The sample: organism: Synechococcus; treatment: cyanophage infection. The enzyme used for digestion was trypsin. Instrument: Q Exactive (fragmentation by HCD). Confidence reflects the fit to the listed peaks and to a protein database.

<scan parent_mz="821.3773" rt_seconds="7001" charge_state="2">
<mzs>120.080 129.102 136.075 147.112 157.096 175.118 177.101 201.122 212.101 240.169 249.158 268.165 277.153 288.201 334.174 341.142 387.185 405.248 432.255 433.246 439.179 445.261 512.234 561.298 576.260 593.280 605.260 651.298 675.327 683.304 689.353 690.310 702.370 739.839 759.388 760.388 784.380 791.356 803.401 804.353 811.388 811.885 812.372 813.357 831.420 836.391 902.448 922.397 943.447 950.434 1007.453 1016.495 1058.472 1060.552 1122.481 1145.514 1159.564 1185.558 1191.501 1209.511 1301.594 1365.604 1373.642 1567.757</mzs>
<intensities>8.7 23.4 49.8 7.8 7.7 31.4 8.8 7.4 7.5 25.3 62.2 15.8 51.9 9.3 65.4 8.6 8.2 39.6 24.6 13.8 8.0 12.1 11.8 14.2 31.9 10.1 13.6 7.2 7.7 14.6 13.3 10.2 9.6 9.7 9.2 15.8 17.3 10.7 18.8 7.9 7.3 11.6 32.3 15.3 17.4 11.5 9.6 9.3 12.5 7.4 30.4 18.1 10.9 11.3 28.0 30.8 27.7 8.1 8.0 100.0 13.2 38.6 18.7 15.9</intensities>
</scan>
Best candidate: YLGVSDGNM[Oxidation]QEGSLR - very strong, 99%
Modifications: oxidation on M9
Elemental formula: C67H108N20O26S
Monoisotopic mass: 1640.7464 Da
Precursor neutral mass: 1640.740 Da
Peak annotations:
1209.511,y11
334.174,b3
249.158,a2
277.153,b2
136.075,imm Y
405.248,a4
1365.604,y13
812.372,precursor-H2O 2+
175.118,y1
1145.514,y11-CH4SO
1007.453,y9
1122.481,y10
432.255,y4
129.102,int GV-CO
683.304,y13 2+
561.298,y5
433.246,b4
605.260,y11 2+
689.353,y6
836.391,y7
739.839,y14 2+
288.201,y2
387.185,int EGSL
1191.501,y11-H2O
157.096,int GV
201.122,int SL
950.434,y8